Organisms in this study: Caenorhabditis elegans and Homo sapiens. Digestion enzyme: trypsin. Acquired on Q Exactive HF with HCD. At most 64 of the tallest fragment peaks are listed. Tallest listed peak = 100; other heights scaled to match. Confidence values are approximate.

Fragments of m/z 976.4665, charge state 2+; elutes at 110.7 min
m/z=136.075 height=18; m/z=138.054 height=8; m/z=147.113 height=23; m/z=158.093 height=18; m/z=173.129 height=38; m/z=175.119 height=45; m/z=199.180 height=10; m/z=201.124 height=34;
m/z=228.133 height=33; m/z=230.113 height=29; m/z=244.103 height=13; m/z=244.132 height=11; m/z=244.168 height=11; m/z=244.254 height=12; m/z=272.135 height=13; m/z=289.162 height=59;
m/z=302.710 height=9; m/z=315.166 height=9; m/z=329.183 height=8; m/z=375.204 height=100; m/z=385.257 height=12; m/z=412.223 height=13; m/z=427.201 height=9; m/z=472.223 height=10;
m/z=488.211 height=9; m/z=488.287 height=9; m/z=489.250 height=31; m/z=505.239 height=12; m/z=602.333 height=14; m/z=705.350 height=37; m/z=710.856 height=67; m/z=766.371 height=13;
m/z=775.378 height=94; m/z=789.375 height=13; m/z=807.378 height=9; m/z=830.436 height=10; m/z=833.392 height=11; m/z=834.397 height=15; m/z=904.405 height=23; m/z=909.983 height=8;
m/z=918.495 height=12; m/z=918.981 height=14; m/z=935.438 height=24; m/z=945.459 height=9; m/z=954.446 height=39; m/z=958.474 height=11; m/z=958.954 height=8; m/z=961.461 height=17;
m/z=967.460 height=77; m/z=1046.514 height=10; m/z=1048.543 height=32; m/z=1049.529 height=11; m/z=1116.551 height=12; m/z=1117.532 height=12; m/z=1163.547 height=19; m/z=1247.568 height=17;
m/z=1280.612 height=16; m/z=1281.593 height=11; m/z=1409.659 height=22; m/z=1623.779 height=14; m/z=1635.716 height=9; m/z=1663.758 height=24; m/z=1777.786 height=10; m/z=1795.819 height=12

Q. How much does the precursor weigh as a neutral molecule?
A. That works out to 1950.918 Da: (m/z − 1.00728) × 2.

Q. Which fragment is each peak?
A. 175.119 is y1; 289.162 is y3; 505.239 is y5; 705.350 is y7; 834.397 is y8; 935.438 is y9; 1048.543 is y10; 1163.547 is y11; 710.856 is y13++; 775.378 is y14++; 201.124 is b2; 789.375 is b7; 904.405 is b8; 1247.568 is b11; 1663.758 is b15; 1777.786 is b17; 158.093 is y1-NH3; 272.135 is y3-NH3; 488.211 is y5-NH3; 766.371 is y14-H2O++; 173.129 is a2; 967.460 is precursor-H2O++

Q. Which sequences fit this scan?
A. SLSDETRDLTESLSEGGR, probability 0.99

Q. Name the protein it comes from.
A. Myosin-2 (myo-2, P12845, Caenorhabditis elegans), residues 1520 to 1537.

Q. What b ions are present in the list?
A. b2, b7, b8, b11, b15 and b17.